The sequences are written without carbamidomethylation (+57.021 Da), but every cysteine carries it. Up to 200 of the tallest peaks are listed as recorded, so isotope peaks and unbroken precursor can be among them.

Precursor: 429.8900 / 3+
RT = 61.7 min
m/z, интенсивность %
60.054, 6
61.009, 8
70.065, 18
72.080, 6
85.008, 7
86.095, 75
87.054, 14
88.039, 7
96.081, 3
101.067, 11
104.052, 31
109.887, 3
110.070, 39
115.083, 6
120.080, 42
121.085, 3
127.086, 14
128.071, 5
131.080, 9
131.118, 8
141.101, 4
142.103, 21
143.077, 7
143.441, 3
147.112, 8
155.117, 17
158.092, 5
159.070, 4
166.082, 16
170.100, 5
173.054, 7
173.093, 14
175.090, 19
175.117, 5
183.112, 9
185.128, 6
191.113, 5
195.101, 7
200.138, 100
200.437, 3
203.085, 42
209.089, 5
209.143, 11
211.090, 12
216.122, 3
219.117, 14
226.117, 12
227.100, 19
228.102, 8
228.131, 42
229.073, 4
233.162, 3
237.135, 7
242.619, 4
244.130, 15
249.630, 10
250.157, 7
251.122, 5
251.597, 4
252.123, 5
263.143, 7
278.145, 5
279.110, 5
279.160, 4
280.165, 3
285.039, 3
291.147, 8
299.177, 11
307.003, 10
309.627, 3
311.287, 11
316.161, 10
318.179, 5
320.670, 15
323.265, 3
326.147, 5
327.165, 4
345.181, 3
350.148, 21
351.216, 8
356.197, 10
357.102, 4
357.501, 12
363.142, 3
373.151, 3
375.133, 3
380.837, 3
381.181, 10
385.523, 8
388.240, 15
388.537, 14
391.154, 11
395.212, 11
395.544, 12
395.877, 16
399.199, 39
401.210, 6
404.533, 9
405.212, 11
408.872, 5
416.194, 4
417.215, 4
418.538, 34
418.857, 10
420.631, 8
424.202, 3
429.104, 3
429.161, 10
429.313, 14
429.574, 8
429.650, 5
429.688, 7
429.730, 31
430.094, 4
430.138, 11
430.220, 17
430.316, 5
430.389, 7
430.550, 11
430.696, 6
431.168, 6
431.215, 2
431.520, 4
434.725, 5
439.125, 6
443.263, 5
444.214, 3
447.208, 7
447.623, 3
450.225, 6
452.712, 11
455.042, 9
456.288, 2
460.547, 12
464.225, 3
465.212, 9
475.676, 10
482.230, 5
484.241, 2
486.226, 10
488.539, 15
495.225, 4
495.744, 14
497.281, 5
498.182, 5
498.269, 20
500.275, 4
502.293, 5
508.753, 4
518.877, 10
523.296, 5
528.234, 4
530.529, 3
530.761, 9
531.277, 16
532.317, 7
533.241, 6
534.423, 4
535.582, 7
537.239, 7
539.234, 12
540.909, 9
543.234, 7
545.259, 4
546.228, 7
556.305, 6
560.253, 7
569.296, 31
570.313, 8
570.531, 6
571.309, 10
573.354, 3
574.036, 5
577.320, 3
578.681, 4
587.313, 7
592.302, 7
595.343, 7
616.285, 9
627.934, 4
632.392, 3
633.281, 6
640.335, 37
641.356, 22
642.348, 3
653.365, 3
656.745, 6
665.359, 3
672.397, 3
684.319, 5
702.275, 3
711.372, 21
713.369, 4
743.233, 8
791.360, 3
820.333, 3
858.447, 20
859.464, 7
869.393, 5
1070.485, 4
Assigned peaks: {"72.08": "V immonium", "86.10": "L/I immonium", "87.05": "a1", "104.05": "M immonium", "110.07": "H immonium", "120.08": "F immonium", "121.09": "F immonium+i", "147.11": "y1", "175.09": "internal AM-CO", "185.13": "internal LA", "200.14": "a2", "203.09": "internal AM", "228.13": "b2", "237.14": "internal VH", "244.13": "y2-H2O", "299.18": "b3", "320.67": "y6²⁺", "356.20": "y7²⁺", "381.18": "y3-H2O", "399.20": "y3", "498.27": "y4", "530.76": "y10²⁺", "560.25": "b5-NH3", "569.30": "y5", "587.31": "y11²⁺", "640.34": "y6", "711.37": "y7", "858.45": "y8"}
Possible identities:
#1 NLAMFAAAVHS(fo)K (probable)
Modifications: formylation on S11
Error: +3.1 ppm
Intensity explained: 35%
Bond coverage: 10 of 11

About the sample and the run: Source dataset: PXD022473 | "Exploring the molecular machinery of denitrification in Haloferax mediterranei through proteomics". Sample species: Haloferax mediterranei ATCC 33500. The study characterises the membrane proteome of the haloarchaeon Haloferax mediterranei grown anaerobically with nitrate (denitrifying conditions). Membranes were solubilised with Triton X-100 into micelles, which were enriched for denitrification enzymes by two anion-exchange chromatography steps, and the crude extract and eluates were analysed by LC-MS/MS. Conditions of this sample: strain: R-4 (ATCC 33500); material: membrane fraction (detergent micelles); genotype: wild type; treatment: anaerobic with 50 mM nitrate (denitrifying); time: 6 days anaerobic incubation; medium: 20% salt water with 0.5% yeast extract; extract: Triton X-100 solubilised membrane proteins; method: reversed-phase peptide LC, positive ESI QTOF, Auto MS/MS. Cleaved with trypsin. Fragmentation mode: CID.